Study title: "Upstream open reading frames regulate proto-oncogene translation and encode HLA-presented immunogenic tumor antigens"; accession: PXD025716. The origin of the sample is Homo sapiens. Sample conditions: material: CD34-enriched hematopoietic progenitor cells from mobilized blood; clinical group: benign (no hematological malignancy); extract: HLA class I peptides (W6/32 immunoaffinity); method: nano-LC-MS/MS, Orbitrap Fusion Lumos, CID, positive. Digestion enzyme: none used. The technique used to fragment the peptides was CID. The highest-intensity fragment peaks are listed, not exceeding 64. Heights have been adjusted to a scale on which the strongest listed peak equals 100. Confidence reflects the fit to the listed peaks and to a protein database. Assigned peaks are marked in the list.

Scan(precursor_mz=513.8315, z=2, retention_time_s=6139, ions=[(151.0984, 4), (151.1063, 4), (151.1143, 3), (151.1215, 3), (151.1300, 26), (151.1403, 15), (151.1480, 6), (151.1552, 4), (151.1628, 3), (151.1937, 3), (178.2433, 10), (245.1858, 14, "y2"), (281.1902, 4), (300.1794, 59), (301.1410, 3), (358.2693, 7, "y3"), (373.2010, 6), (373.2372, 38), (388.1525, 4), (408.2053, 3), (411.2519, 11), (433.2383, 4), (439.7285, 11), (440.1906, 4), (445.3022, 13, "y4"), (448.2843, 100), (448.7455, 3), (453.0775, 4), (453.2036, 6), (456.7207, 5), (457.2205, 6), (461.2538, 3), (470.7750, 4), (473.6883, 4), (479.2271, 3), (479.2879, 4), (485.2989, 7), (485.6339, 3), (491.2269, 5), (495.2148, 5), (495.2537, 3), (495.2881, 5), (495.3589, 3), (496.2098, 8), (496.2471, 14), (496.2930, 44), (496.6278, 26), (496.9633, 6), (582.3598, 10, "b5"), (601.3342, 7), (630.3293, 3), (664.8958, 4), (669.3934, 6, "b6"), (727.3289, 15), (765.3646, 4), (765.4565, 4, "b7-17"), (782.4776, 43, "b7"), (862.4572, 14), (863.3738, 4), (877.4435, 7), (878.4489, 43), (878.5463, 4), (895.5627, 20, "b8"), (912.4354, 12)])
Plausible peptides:
1) LIQNLSLLL | 80%
2) LLLNQSLLL | 15%
Measured neutral mass: 1025.648 Da